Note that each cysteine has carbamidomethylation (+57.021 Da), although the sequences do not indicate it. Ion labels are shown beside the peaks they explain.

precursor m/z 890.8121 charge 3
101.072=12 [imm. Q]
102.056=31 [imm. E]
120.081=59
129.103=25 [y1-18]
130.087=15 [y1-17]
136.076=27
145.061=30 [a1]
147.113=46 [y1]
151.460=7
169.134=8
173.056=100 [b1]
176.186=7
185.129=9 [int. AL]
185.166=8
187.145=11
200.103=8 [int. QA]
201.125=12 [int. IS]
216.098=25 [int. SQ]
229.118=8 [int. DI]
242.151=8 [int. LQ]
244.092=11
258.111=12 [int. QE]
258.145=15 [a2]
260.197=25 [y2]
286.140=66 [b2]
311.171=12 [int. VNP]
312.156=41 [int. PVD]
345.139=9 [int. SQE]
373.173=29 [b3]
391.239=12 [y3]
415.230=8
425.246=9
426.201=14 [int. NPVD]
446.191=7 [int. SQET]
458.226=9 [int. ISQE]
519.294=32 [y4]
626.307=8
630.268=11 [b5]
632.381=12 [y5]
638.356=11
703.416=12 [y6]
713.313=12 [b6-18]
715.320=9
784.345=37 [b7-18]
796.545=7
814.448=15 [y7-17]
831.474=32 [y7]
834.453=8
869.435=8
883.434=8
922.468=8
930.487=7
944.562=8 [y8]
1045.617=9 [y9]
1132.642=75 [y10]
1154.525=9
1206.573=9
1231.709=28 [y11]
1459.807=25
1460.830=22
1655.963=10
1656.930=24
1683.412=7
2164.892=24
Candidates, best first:
* (+43.01)-EISQETAVNPVDIVSTLQALQMLK (confidence 0.99)
Modified residues: carbamylation on the N-terminus | Molecular formula: C115H196N30O40S | Error: +7.4 ppm | Intensity explained: 71% | From protein: Histone acetyltransferase KAT7 (KAT7, O95251) | Measured neutral mass: 2669.414 Da | Order not shown by the fragments: Q4-E5, T6-I13

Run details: Sample from Homo sapiens. Experimental condition: material: cell line; strain: IGROV1CP. The proteins were cleaved with trypsin. These are HCD spectra.